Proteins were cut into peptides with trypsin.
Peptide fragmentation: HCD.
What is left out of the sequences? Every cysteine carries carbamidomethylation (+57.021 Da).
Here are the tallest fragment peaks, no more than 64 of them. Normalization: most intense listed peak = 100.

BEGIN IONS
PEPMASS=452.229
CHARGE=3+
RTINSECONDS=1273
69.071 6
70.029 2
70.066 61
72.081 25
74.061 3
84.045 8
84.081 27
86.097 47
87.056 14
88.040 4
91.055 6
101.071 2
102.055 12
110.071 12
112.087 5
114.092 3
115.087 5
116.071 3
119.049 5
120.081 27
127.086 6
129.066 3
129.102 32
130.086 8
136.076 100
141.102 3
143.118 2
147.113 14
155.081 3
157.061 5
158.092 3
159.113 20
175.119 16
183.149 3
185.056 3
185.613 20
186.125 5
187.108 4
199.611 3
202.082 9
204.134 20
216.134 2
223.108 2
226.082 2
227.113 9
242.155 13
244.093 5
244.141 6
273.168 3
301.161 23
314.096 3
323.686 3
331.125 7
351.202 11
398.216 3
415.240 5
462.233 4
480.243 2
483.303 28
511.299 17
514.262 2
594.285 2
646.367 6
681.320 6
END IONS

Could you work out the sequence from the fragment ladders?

Precursor at m/z 452.229 and 3+, hence neutral mass 1353.665 Da.

Series: y; read from: C-terminus; start: water plus a proton (19.018):
y1 147.113: +128.095 = K
y2 204.134: +57.021 = G
y3 351.202: +147.068 = F
y4 480.243: +129.041 = E
y5 594.285: +114.042 = N
y6 681.320: +87.035 = S
Final y -> MH+: 673.35 = unidentified residues

b series read N-terminus first; origin at a proton (1.007):
b2 244.141: +243.134 = a gap that may be D + K, or R + S (this step gives no order)
b3 301.161: +57.020 = G
b4 398.216: +97.055 = P
b5 511.299: +113.083 = L/I

From b 511.299, y 681.320 and the neutral mass: 163.06 = Y

What the steps support is [243.134 Da]GPLYSNEFGK; they leave the rest open. Read L as L or I.

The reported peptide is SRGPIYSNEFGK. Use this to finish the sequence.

SR weighs 243.133, for the gap of 243.134.
The whole peptide comes to 1353.668 Da, against 1353.665 measured.

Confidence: secure, 99%
Fragment matches: 70.066 imm. P; 74.061 y1²⁺; 84.045 imm. E-H2O; 84.081 imm. K-NH3; 86.097 imm. L/I; 87.056 imm. N; 102.055 imm. E; 112.087 imm. R-NH3; 120.081 imm. F; 127.086 internal-GP-CO; 129.102 y1-H2O; 130.086 y1-NH3; 136.076 imm. Y; 147.113 y1; 155.081 internal-GP; 186.125 y2-H2O; 187.108 y2-NH3; 199.611 b4²⁺; 202.082 internal-SN; 204.134 y2; 226.082 internal-NE-H2O; 227.113 b2-NH3; 244.093 internal-NE; 244.141 b2; 273.168 a3; 301.161 b3; 331.125 internal-SNE; 351.202 y3; 398.216 b4; 462.233 y4-H2O; 480.243 y4; 483.303 a5; 511.299 b5; 594.285 y5; 681.320 y6